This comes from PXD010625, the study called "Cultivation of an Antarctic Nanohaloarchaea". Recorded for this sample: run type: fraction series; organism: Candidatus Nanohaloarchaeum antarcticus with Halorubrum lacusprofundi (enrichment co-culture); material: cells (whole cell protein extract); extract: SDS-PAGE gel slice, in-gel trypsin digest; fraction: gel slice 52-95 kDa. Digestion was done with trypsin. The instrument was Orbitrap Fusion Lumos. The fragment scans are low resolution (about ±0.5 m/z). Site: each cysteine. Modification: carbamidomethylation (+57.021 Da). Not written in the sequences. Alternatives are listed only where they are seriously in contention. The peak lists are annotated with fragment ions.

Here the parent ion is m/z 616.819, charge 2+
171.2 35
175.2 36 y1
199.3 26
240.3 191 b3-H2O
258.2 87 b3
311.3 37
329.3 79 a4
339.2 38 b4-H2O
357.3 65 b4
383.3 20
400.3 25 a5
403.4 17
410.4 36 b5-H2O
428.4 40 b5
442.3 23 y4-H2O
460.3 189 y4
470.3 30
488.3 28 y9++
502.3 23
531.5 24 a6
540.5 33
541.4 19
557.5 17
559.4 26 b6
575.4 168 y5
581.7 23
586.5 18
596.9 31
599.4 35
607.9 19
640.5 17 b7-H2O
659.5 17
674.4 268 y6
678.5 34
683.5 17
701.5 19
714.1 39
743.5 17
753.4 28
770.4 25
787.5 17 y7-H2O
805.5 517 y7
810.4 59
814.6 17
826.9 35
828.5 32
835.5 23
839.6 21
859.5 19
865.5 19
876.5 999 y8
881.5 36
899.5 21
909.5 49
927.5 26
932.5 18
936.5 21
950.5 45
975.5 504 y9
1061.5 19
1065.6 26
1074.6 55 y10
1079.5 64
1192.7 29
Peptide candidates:
* ASVVAMVDGLDR (0.99)
Monoisotopic mass: 1231.6231 Da
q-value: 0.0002
Measured neutral mass: 1231.623 Da